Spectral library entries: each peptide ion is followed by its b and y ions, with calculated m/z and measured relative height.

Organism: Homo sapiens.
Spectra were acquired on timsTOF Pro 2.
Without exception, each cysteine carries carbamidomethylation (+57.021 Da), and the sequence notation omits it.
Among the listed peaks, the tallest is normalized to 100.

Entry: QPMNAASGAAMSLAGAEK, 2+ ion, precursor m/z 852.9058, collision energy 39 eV
404.214 45 y4
471.202 27 b4
475.251 70 y5
542.239 71 b5
588.335 39 y6
675.367 59 y7
700.308 77 b7
757.330 80 b8
806.408 37 y8
828.367 40 b9
877.445 51 y9
948.482 60 y10
1005.503 36 y11
1030.444 36 b11
1092.535 100 y12
1163.573 83 y13
1234.610 41 y14
1301.598 35 b14

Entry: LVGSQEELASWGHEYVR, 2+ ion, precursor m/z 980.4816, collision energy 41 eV
437.251 85 y3
485.272 56 b5
566.293 39 y4
614.314 100 b6
703.352 57 y5
743.357 49 b7
760.374 44 y6
856.441 29 b8
927.478 22 b9
946.453 47 y7
1033.485 55 y8
1104.522 41 y9
1394.670 35 b13
1475.691 39 y12

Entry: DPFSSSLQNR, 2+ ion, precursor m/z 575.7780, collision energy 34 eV
213.087 17 b2
360.155 64 b3
417.220 81 y3
530.305 45 y4
617.337 92 y5
704.369 100 y6
791.401 87 y7
938.469 31 y8

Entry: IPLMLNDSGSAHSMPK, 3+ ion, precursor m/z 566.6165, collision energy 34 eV
211.144 49 b2
244.166 100 y2
324.228 23 b3
375.206 29 y3
455.269 27 b4
462.238 37 y4
565.748 63 y11++
568.353 44 b5
599.297 21 y5
622.290 52 y12++
662.322 37 b13++
670.334 31 y6
682.396 23 b6
687.811 34 y13++
757.366 32 y7
776.368 45 b15++
792.879 27 y15++
797.423 36 b7
814.388 18 y8
901.420 28 y9
1016.447 34 y10
1130.490 11 y11
1243.574 25 y12

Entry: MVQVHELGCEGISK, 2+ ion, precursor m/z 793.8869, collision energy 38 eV
359.175 38 b3
404.250 40 y4
458.243 28 b4
533.293 40 y5
595.302 44 b5
724.345 9 b6
750.345 100 y7
837.429 66 b7
863.429 7 y8
992.472 22 y9
1129.531 34 y10
1183.523 47 b10
1228.599 40 y11
1240.545 17 b11
1356.658 44 y12

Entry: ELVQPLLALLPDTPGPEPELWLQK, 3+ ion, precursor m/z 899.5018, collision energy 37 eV
342.202 21 b3
388.255 29 y3
470.261 4 b4
567.314 20 b5
570.308 23 y9++
574.335 29 y4
647.346 100 y11++
680.398 16 b6
697.869 29 y12++
793.482 6 b7
803.909 44 y14++
816.461 9 y6
860.451 15 y15++
864.519 19 b8
913.514 3 y7
977.603 16 b9
1009.054 22 y18++
1090.687 21 b10
1114.122 29 y20++
1139.609 20 y9
1196.631 12 y10
1227.686 20 y22++
1293.684 27 y11
1606.811 3 y14

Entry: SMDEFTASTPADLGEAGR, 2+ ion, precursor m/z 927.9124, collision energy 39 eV
334.107 41 b3
432.220 69 y4
463.149 76 b4
489.242 27 y5
602.326 26 y6
610.218 82 b5
711.265 64 b6
717.353 75 y7
782.303 40 b7
869.335 46 b8
885.442 100 y9
970.382 95 b9
986.490 80 y10
1073.522 62 y11
1144.559 66 y12
1245.607 40 y13
1366.583 68 b13

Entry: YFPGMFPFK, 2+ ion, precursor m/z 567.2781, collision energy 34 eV
391.234 72 y3
538.302 68 y4
669.343 46 y5
726.364 100 y6
823.417 54 y7
970.486 51 y8

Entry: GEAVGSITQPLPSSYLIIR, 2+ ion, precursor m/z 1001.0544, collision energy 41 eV
401.287 87 y3
414.198 40 b5
501.230 40 b6
614.314 57 b7
677.434 45 y5
715.362 77 b8
843.421 63 b9
948.551 48 y8
1053.557 16 b11
1061.635 37 y9
1150.610 45 b12
1158.688 57 y10
1286.747 65 y11
1387.794 39 y12
1500.878 100 y13
1587.911 91 y14
1644.932 61 y15

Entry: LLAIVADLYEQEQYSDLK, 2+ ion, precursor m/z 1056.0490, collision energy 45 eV
227.175 99 b2
260.197 80 y2
298.213 100 b3
411.297 50 b4
462.256 8 y4
510.365 72 b5
581.402 18 b6
625.319 18 y5
696.429 35 b7
753.378 58 y6
809.513 58 b8
972.576 94 b9
1139.521 77 y9
1302.585 35 y10
1358.720 58 b12
1415.669 50 y11
1530.696 26 y12
1601.733 38 y13

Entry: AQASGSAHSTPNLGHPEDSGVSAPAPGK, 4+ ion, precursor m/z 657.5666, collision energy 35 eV
204.134 43 y2
301.187 95 y3
469.277 100 y5
540.314 58 y6
573.263 36 b7
606.299 72 y13++
627.346 29 y7
703.339 79 y15++
726.414 48 y8
783.436 59 y9
865.429 41 y18++
870.468 8 y10
915.953 33 y19++
922.912 77 b19++
951.422 44 b20++
959.469 16 y20++
1000.956 31 b21++
1107.033 70 y23++
1128.517 42 b24++
1179.059 46 y25++
1211.590 31 y13
1212.562 32 b26++

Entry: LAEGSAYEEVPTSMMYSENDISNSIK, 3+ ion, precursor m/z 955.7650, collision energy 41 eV
314.171 51 b3
458.225 60 b5
461.272 95 y4
510.254 65 y9++
548.304 59 y5
635.302 57 y11++
661.388 54 y6
692.325 34 b7
700.822 39 y12++
776.415 27 y7
821.368 73 b8
890.458 27 y8
908.908 100 y16++
950.410 29 b9
958.442 9 y17++
1019.500 86 y9
1049.479 22 b10
1106.532 53 y10
1169.017 49 y20++
1247.579 20 b12
1269.596 19 y11
1400.636 42 y12
1465.651 18 b14